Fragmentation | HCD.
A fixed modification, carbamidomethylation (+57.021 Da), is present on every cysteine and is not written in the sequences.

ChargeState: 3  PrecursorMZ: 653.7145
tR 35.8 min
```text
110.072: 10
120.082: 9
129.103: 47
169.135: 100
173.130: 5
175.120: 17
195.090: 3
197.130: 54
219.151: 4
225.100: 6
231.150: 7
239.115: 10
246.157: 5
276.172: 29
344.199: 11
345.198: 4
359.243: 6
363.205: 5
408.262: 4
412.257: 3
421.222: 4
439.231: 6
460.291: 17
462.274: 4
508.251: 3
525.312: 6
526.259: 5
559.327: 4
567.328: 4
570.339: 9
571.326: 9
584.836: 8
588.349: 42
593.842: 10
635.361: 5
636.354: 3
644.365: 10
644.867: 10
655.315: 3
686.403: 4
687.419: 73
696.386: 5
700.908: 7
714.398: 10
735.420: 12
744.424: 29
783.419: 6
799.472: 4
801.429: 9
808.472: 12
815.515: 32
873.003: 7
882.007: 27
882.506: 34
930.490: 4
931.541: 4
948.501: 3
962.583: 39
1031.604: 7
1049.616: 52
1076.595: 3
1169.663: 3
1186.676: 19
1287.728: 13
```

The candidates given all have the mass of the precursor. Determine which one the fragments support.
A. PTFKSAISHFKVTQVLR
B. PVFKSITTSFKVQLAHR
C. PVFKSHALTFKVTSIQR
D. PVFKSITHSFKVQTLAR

D: PVFKSITHSFKVQTLAR.

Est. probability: 99%
Ion assignments:
- 110.07: imm(H)
- 120.08: imm(F)
- 169.14: a(2)
- 175.12: y(1)
- 197.13: b(2)
- 225.10: internal HS
- 239.12: internal TH
- 246.16: y(2)
- 276.17: internal FK
- 344.20: b(3)
- 359.24: y(3)
- 363.21: internal FKS
- 408.26: y(7)^2
- 439.23: internal SITH
- 460.29: y(4)
- 462.27: internal VFKS
- 525.31: y(9)^2
- 559.33: b(5)
- 570.34: y(5)-H2O
- 571.33: y(5)-NH3
- 584.84: y(10)-H2O^2
- 588.35: y(5)
- 593.84: y(10)^2
- 635.36: y(11)-H2O^2
- 644.37: y(11)^2
- 644.87: y(11)^2 M+1
- 686.40: b(12)^2
- 687.42: y(6)
- 700.91: y(12)^2
- 735.42: y(13)-H2O^2
- 744.42: y(13)^2
- 799.47: y(14)-H2O^2
- 808.47: y(14)^2
- 815.52: y(7)
- 873.00: y(15)-H2O^2
- 882.01: y(15)^2
- 882.51: y(15)^2 M+1
- 931.54: y(16)^2
- 962.58: y(8)
- 1031.60: y(9)-H2O
- 1049.62: y(9)
- 1186.68: y(10)
- 1287.73: y(11)